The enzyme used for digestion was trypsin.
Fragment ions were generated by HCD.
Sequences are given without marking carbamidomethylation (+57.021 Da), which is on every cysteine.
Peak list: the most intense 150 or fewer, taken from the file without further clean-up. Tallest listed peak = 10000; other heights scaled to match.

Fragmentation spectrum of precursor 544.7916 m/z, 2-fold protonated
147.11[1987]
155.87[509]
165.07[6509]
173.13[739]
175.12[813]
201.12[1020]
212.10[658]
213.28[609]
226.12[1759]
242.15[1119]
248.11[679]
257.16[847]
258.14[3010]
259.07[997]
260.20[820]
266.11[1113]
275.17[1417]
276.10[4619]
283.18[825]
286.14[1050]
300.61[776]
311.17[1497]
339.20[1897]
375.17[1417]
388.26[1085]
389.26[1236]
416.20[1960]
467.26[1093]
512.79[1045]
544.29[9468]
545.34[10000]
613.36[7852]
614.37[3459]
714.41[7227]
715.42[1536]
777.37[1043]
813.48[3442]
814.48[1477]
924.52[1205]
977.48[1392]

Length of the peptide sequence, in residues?
9 amino acid residues.

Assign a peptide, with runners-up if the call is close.
M[Oxidation]QVTPQIQK, 99%

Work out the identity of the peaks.
y5 613.36; y6 714.41; b2 276.10; y5 M+1 614.37; y7 813.48; y2-NH3 258.14; y1 147.11; int. PQI 339.20; int. PQ 226.12; y6 M+1 715.42; b3-CH4SO 311.17; y7 M+1 814.48; y2 275.17; b3 375.17; y8-NH3 924.52; int. QI 242.15; int. PQIQ 467.26; y3 388.26; p-CH4SO 2+ 512.79; int. VT 201.12; b2-NH3 259.07; y2-H2O 257.16; int. VT-CO 173.13; b2-CH4SO 212.10